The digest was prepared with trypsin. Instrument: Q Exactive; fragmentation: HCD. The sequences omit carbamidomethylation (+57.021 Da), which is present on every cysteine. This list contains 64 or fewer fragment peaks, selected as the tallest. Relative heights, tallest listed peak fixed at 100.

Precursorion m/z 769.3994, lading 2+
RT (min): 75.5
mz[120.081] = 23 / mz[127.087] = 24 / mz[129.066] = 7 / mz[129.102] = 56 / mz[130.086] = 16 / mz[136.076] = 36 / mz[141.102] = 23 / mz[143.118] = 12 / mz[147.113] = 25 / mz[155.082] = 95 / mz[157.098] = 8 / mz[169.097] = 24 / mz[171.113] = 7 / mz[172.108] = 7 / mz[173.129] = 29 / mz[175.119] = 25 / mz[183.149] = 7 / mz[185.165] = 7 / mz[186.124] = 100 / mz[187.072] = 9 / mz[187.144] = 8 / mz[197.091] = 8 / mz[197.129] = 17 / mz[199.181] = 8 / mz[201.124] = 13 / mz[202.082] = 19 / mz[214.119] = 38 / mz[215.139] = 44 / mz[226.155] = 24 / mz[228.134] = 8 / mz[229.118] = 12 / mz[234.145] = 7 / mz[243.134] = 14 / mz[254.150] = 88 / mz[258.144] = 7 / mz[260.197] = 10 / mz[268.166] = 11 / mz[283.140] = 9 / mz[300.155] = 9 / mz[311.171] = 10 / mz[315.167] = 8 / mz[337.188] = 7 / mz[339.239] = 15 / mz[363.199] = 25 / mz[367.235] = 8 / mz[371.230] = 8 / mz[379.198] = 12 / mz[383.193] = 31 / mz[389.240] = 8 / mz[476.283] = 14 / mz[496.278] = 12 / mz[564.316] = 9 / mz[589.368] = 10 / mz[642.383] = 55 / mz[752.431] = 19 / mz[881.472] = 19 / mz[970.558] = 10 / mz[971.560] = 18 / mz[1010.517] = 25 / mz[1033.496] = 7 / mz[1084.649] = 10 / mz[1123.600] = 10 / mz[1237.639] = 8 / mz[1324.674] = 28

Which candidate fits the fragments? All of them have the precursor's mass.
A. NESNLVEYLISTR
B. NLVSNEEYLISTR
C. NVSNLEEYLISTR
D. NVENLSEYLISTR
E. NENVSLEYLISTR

Chosen: C (NVSNLEEYLISTR). Matching b and y ions: 6 for A, 8 for B, 11 for C, 8 for D and 6 for E.

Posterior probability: 99%
Peak labels: 136.076 [imm(Y)], 175.119 [y1], 186.124 [a2], 197.091 [b2-NH3], 214.119 [b2], 283.140 [b3-H2O], 315.167 [internal-SNL], 363.199 [y3], 476.283 [y4], 589.368 [y5], 752.431 [y6], 881.472 [y7], 1010.517 [y8], 1123.600 [y9], 1237.639 [y10], 1324.674 [y11]